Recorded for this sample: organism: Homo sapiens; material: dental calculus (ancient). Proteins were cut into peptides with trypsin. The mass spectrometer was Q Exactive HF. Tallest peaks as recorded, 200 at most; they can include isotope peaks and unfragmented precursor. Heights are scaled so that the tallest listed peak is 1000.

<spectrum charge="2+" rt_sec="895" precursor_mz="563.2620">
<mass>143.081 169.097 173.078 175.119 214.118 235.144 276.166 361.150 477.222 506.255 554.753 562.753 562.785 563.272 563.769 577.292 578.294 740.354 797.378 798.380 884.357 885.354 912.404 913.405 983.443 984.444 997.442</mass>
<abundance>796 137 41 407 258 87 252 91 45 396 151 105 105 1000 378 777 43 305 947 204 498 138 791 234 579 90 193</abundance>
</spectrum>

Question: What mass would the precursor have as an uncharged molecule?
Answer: 1124.509 Da, which is the difference m/z − 1.00728 multiplied by 2.

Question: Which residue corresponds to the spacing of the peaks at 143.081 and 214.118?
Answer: For a gap of 71.037, the match is alanine (A), with residue mass 71.037.

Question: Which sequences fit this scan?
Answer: AAADGYATETR (99%)

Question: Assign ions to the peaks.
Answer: 143.08 is b2+; 175.12 is y1+; 214.12 is b3+; 276.17 is y2+; 506.26 is y4+; 554.75 is precursor-NH3++; 577.29 is y5+; 578.29 is y5+ 13C; 740.35 is y6+; 797.38 is y7+; 798.38 is y7+ 13C; 912.40 is y8+; 913.41 is y8+ 13C; 983.44 is y9+; 984.44 is y9+ 13C